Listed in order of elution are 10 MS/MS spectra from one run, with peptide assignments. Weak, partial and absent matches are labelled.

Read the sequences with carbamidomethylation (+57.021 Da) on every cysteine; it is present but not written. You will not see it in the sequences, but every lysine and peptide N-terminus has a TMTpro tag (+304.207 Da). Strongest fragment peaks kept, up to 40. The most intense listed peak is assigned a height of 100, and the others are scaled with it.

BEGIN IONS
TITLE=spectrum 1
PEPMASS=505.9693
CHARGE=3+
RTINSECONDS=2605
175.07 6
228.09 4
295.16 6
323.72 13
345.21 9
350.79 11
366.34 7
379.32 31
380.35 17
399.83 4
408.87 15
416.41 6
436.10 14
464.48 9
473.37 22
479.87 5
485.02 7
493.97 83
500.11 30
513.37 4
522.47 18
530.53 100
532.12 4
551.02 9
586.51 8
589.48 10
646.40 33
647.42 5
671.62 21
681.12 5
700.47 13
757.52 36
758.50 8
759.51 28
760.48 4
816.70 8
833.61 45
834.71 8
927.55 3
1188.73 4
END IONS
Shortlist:
* AALAGGALNGALGR 75%
* AALAGAGLNGALGR 15%
Measured neutral mass: 1514.886 Da
Peak identities (top candidate): y1 at 175.07; y3 at 345.21; y7^2 at 350.79; b7-H2O^2 at 399.83; b7^2 at 408.87; y4 at 416.41; y5 at 473.37; p-H2O^3 at 500.11; b9-H2O^2 at 513.37; b9^2 at 522.47; b10^2 at 551.02; b11^2 at 586.51; b13^2 at 671.62; y7 at 700.47; b7 at 816.70

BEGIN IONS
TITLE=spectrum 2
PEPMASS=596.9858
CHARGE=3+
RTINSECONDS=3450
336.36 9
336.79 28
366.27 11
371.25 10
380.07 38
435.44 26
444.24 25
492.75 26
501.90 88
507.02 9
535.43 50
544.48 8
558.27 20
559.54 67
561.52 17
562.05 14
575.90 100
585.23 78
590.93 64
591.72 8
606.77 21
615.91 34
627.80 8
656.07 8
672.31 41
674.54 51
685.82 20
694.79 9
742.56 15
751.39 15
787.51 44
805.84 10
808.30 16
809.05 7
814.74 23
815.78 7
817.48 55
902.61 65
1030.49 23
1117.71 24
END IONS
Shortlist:
* TEHSQDLDSALLR 99%
Mods: only the fixed ones; Precursor error: +1.0 ppm; Measured neutral mass: 1787.936 Da; Peptide ends: one end was not made by the enzyme
Peak identities: b3^2 at 336.79; b5^2 at 444.24; b6-H2O^2 at 492.75; b6^2 at 501.90; y9-H2O^2 at 507.02; b2 at 535.43; b7^2 at 558.27; y5 or y10^2 at 559.54; b8^2 at 615.91; y11^2 at 627.80; b3 at 672.31; y6 at 674.54; b10^2 at 694.79; b11^2 at 751.39; y7 at 787.51; b12^2 at 808.30; y8 at 902.61; y9 at 1030.49; y10 at 1117.71

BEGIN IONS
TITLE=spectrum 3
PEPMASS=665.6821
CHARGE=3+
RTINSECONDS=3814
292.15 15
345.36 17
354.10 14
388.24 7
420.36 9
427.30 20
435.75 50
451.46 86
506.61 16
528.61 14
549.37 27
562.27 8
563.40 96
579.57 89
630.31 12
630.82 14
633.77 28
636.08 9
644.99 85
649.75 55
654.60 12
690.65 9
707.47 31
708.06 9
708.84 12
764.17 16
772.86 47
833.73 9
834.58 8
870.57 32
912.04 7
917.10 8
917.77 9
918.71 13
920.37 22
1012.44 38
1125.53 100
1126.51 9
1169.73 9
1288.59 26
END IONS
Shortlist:
* YAEDDNIYQQK 99%
Mods: only the fixed ones; Precursor error: +0.1 ppm; Measured neutral mass: 1994.024 Da; Peptide ends: one end was not made by the enzyme
Peak identities: y4^2 at 435.75; y1 at 451.46; b6^2 at 506.61; y6^2 at 549.37; y2-NH3 at 562.27; b7^2 at 563.40; y2 at 579.57; b8-H2O^2 at 636.08; b8^2 at 644.99; y3 at 707.47; b9^2 at 708.84; b10-H2O^2 or y10^2 at 764.17; b10^2 at 772.86; y4 at 870.57; b6 at 1012.44; b7 at 1125.53; b7 iso1 at 1126.51; b8 at 1288.59

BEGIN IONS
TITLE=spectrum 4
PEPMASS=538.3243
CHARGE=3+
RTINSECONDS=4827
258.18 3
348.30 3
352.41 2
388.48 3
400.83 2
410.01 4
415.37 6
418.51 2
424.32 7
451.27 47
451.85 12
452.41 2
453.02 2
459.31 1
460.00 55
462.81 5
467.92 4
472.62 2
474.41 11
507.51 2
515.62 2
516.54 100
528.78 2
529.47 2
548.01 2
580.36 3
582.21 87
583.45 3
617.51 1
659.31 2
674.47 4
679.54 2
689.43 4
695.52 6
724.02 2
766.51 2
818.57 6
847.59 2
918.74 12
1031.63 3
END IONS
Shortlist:
* LAQTEALMK 99%
Mods: only the fixed ones; Precursor error: -0.3 ppm; Measured neutral mass: 1611.951 Da; Peptide ends: one end was not made by the enzyme
Peak identities: y3^2 at 348.30; b5-H2O^2 at 415.37; b1 at 418.51; b5^2 at 424.32; y1 at 451.27; b6^2 at 460.00; b7-H2O^2 at 507.51; b7^2 at 516.54; y2 or b8^2 at 582.21; y3 at 695.52; y4 at 766.51; b5 at 847.59; b6 at 918.74; b7 at 1031.63

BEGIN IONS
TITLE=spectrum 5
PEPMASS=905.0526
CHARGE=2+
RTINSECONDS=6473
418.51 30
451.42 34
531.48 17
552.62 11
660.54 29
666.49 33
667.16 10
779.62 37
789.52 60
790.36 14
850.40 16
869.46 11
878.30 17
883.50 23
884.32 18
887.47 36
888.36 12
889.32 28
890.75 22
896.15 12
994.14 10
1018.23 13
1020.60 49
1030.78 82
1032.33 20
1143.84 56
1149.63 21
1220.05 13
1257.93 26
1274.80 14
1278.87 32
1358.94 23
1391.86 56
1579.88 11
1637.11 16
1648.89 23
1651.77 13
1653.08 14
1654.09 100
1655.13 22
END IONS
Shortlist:
* ILEELQLNTK 99%
Mods: only the fixed ones; Precursor error: +0.1 ppm; Measured neutral mass: 1808.091 Da; Peptide ends: one end was not made by the enzyme
Peak identities: b1 at 418.51; y1 at 451.42; b2 at 531.48; y2 at 552.62; b3 at 660.54; y3 at 666.49; y4 at 779.62; b4 at 789.52; b4 iso1 at 790.36; p-H2O^2 at 896.15; y6 at 1020.60; b6 at 1030.78; b7 at 1143.84; b8 at 1257.93; y8 at 1278.87; b9 at 1358.94; y9 at 1391.86

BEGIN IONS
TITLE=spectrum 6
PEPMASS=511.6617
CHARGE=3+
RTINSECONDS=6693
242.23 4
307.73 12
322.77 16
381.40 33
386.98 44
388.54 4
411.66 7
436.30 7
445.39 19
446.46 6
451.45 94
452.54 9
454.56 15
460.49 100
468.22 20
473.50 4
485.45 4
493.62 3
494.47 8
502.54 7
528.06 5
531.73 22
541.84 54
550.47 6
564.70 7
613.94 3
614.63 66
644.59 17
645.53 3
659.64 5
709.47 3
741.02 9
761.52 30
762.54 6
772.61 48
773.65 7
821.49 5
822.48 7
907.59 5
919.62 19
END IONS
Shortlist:
* LLIQFYK 99%
Mods: only the fixed ones; Precursor error: +0.6 ppm; Measured neutral mass: 1531.963 Da; Peptide ends: one end was not made by the enzyme
Peak identities: y2^2 at 307.73; b3^2 at 322.77; y3^2 at 381.40; b4^2 at 386.98; y4^2 at 445.39; y1 at 451.45; y1 iso1 at 452.54; b5^2 at 460.49; b6^2 at 541.84; y2 at 614.63; b3 at 644.59; b3 iso1 at 645.53; y3 at 761.52; y3 iso1 at 762.54; b4 at 772.61; b4 iso1 at 773.65; b5 at 919.62

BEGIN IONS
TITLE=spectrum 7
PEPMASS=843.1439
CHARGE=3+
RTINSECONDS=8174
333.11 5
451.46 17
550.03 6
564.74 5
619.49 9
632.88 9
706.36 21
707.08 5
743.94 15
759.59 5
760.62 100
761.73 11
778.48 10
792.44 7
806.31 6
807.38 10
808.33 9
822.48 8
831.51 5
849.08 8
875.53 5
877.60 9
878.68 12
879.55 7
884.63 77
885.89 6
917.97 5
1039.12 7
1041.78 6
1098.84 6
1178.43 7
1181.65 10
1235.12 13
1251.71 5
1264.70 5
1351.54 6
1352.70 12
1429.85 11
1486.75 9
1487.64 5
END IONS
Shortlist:
* MLCITEETFGPLAPVIK 99%
Mods: only the fixed ones; Precursor error: +0.5 ppm; Measured neutral mass: 2526.410 Da; Peptide ends: one end was not made by the enzyme
Peak identities: y1 at 451.46; y8^2 at 550.03; b8-H2O^2 at 632.88; b9-H2O^2 at 706.36; b10^2 at 743.94; y4 at 760.62; y4 iso1 at 761.73; b11^2 at 792.44; b4 at 822.48; y5 at 831.51; b12^2 at 849.08; b13-H2O^2 at 875.53; b13^2 at 884.63; b16^2 at 1039.12; y7 at 1041.78; y8 at 1098.84; b7 at 1181.65; b8-H2O at 1264.70; b9 at 1429.85; b10 at 1486.75; b10 iso1 at 1487.64

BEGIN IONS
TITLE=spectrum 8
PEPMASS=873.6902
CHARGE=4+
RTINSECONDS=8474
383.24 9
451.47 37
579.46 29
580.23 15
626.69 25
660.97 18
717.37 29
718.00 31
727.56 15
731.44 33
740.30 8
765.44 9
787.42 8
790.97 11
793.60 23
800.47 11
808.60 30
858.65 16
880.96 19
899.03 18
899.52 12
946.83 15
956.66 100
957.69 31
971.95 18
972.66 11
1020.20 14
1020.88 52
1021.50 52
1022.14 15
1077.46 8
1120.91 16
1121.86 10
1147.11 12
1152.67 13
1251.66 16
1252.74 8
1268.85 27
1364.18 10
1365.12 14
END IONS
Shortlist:
* FVQNYPVVSIEDPFDQDDWGAWQK 90%
Mods: only the fixed ones; Precursor error: -0.4 ppm; Measured neutral mass: 3490.732 Da; Peptide ends: one end was not made by the enzyme
Peak identities: y1 at 451.47; y2 at 579.46; b8^2 at 626.69; y3 at 765.44; b4 at 793.60; y12^2 at 899.03; b5 or y13^2 at 956.66; y14^2 at 1020.88; y15^2 at 1077.46; b7 at 1152.67; y19^2 at 1268.85; b21^2 at 1364.18

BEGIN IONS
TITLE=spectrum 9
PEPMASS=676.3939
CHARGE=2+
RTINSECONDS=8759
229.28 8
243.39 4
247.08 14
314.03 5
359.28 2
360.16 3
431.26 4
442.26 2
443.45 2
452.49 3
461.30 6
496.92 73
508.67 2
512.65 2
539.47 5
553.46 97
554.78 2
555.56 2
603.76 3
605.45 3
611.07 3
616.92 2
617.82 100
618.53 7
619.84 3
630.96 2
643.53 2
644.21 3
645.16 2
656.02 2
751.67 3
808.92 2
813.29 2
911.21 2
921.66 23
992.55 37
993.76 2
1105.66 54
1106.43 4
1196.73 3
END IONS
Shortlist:
* LADFGLAIEV 99%
Mods: only the fixed ones; Precursor error: +1.0 ppm; Measured neutral mass: 1350.773 Da; Peptide ends: one end was not made by the enzyme
Peak identities: y2 at 247.08; y3 at 360.16; y4 at 431.26; a2 at 461.30; b6 at 921.66; b7 at 992.55; b8 at 1105.66

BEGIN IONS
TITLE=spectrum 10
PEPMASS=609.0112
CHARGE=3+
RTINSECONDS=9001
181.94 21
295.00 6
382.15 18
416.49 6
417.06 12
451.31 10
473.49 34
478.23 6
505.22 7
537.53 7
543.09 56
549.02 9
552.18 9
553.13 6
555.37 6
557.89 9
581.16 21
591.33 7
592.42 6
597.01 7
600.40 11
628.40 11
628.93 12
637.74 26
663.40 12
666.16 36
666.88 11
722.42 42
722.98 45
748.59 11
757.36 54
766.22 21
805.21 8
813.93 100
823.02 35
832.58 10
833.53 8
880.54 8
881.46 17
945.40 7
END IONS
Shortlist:
* VANWGIQSLGLSLY 90%
Mods: only the fixed ones; Precursor error: +0.6 ppm; Measured neutral mass: 1824.012 Da; Peptide ends: one end was not made by the enzyme
Peak identities: y1 at 181.94; y2 at 295.00; y3 at 382.15; b6^2 at 473.49; b7^2 at 537.53; y5 at 552.18; b8^2 at 581.16; b9-H2O^2 at 628.40; b9^2 at 637.74; b10^2 at 666.16; b11^2 at 722.42; b4-H2O or b12-H2O^2 at 757.36; b12^2 at 766.22; b5 at 832.58; y8 at 880.54; b6 at 945.40

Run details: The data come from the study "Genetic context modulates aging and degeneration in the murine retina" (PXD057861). Sampled organism(s): Mus musculus. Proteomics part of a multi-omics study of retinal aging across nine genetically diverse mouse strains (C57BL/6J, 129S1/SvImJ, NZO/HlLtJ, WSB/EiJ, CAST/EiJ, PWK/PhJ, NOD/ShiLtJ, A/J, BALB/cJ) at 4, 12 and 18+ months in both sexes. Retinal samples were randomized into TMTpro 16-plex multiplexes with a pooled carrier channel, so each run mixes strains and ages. Experimental condition: material: retina; mixed conditions: nine mouse strains at 4, 12 and 18 months, both sexes, plus pooled carrier channel. Protein cleavage by trypsin. Precursors were fragmented using CID; instrument: Orbitrap Eclipse. Expect fragment mass errors of up to 0.5 m/z.